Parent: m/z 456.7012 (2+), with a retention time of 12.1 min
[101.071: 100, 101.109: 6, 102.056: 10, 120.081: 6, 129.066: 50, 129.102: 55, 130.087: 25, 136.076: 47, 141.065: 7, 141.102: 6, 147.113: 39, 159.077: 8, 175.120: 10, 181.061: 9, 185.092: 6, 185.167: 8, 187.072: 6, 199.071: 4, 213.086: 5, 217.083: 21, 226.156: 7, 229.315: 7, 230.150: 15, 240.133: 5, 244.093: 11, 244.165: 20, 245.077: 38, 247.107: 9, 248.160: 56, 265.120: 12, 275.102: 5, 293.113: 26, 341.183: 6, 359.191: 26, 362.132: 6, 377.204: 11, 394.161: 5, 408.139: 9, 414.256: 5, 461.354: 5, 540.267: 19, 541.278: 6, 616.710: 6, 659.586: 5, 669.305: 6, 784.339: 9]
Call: GADEYETK
Estimated probability: 99%
Other contenders: nothing close
Chemical formula: C38H57N9O17
Calculated mass: 911.3872 Da
Matched intensity: 81%
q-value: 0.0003
Source protein: Protein Obscurin (Obsc, A8DYP0)
Location: 4096-4103
Organism: Drosophila melanogaster
Neutral mass: 911.388 Da
Order not shown by the fragments: G1-A2
Ion assignments: 101.071 (a2), 101.109 (immonium K), 102.056 (immonium E), 129.066 (b2), 129.102 (y1-H2O), 130.087 (y1-NH3), 136.076 (immonium Y), 147.113 (y1), 159.077 (int AD-CO), 187.072 (int AD), 217.083 (int DE-CO), 230.150 (y2-H2O), 244.093 (b3), 245.077 (int DE), 248.160 (y2), 265.120 (int EY-CO), 275.102 (int EY-H2O), 293.113 (int EY), 359.191 (y3-H2O), 377.204 (y3), 394.161 (int YET), 408.139 (int DEY), 540.267 (y4), 669.305 (y5), 784.339 (y6)

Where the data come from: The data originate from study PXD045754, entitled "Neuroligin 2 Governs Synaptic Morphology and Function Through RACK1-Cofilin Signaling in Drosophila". The specimen is from Drosophila melanogaster. The study asks how Drosophila Neuroligin 2 (DNlg2) controls F-actin assembly at the neuromuscular junction. Mass spectrometry was used to find DNlg2-interacting proteins. One experiment used GFP-Trap pull-down of EGFP-tagged DNlg2 against a GFP-only control. The other used GST pull-downs of the extracellular and intracellular DNlg2 fragments incubated with adult fly head lysate. Sample details: extract: affinity pull-down. The enzyme used for digestion was trypsin. Instrument and fragmentation method: Q Exactive, HCD.